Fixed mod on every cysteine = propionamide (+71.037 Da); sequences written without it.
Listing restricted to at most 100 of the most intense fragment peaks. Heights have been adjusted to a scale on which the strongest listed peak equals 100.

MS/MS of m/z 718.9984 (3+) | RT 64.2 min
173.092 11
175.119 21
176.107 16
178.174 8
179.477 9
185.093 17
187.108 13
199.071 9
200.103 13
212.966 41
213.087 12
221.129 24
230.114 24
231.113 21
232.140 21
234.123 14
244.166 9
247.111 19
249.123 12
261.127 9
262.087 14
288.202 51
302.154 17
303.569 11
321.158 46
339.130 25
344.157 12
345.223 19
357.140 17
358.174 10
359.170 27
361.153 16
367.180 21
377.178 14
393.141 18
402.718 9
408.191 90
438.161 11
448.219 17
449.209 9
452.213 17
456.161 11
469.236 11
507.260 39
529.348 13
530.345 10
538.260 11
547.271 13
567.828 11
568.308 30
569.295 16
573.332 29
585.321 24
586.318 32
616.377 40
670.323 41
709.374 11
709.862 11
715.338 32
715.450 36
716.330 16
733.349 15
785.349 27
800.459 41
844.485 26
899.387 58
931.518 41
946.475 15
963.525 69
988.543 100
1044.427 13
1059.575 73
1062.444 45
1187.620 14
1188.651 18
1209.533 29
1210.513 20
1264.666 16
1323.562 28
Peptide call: QTGSLVM(ox)VNFYNDYVSCK
Confidence: 99%
Molecular formula: C94H143N23O31S2 | Calculated monoisotopic mass: 2153.9762 Da | Precursor error: -1.3 ppm | Bonds covered: 12 of 17 | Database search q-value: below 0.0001 | Source protein: Dipeptidase 1 (DPEP1, Q3SZM7) | Location: 258-275 | Protein's organism: Bos taurus
Annotated peaks:
  213.09 b2-NH3
  230.11 b2
  321.16 y2
  357.14 b4-NH3
  361.15 M(ox)VN internal
  393.14 YND internal
  408.19 y3
  469.24 b5-H2O
  507.26 y4
  568.31 b6-H2O
  569.30 b6-NH3
  586.32 b6
  670.32 y5
  715.34 b7-H2O
  716.33 b7-NH3
  733.35 b7
  785.35 y6
  899.39 y7
  946.48 b9
  1062.44 y8
  1209.53 y9
  1323.56 y10

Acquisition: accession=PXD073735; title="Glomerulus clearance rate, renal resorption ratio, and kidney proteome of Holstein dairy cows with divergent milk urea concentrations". Species sampled: Bos taurus. Proteins were subjected to digestion with trypsin. Note that the instrument was Q Exactive HF.